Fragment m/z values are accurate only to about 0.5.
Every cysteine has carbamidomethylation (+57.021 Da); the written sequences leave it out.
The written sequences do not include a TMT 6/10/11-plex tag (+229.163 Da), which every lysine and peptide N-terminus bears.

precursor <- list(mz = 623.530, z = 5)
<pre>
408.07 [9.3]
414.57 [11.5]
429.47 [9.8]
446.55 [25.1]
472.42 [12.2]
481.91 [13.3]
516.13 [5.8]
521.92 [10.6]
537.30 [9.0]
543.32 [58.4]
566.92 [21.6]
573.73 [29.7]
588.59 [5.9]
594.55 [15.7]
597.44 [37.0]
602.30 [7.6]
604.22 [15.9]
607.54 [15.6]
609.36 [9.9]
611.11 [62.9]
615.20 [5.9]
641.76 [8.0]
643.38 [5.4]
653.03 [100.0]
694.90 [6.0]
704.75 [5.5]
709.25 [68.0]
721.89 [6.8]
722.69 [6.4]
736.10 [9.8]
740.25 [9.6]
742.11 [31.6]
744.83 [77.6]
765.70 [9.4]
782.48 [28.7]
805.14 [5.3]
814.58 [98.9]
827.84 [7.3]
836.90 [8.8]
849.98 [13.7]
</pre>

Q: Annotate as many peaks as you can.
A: 721.89 [y11²⁺], 765.70 [y12²⁺], 543.32 [y13³⁺], 566.92 [y14³⁺], 814.58 [b4], 408.07 [b4²⁺], 472.42 [b5²⁺], 709.25 [b10²⁺], 744.83 [b11²⁺], 836.90 [b13²⁺], 742.11 [b17³⁺]

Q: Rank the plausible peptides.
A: AGVKESDTGLAPSHLWDIM[+15.9949]GDRQR [0.99]

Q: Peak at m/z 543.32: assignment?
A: At m/z 543.32: y13³⁺, corresponding to the last 13 residues (PSHLWDIMGDRQR), charge 3+.